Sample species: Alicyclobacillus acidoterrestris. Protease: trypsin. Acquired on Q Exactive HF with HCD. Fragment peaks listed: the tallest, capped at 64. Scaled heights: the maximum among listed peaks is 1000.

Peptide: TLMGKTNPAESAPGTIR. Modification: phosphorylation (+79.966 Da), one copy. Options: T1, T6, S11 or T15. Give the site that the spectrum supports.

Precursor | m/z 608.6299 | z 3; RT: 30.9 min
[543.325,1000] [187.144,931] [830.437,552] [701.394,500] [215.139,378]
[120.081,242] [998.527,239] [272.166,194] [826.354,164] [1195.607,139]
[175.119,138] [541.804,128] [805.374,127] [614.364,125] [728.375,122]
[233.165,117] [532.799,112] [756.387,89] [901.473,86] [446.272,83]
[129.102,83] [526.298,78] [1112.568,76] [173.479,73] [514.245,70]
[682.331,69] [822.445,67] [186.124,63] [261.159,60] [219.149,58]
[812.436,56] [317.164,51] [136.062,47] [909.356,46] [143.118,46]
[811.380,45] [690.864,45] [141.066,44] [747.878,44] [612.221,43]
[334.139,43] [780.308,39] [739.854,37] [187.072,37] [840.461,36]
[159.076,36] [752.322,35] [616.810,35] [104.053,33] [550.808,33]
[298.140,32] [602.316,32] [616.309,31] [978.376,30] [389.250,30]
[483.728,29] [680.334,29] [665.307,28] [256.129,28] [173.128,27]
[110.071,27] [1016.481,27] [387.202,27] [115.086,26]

With the modification at T6, the peptide reads TLMGKT[+79.9663]NPAESAPGTIR. b2 at 215.139, y14^2 at 739.854 and y15^2 at 805.374 can be matched with the modification on T6, but not with it on T1. The evidence from y7 at 701.394, y8 at 830.437 and y10 at 998.527 fits T6 and not S11. y5 at 543.325, y7 at 701.394 and y8 at 830.437: consistent with T6, not with T15.

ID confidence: very high
Fragment annotation:
175.12 y1
389.25 y3
446.27 y4
543.33 y5
272.17 y5^2
614.36 y6
701.39 y7
830.44 y8
901.47 y9
998.53 y10
1112.57 y11
739.85 y14^2
805.37 y15^2
215.14 b2
826.35 b7
186.12 y3-H2O^2
526.30 y5-NH3
1195.61 y12-H3PO4
690.86 y14-H3PO4^2
756.39 y15-H3PO4^2
728.38 b7-H3PO4
187.14 a2
141.07 internal SA-H2O
159.08 internal SA
256.13 internal SAP
298.14 internal PAE
317.16 internal MGK
104.05 imm M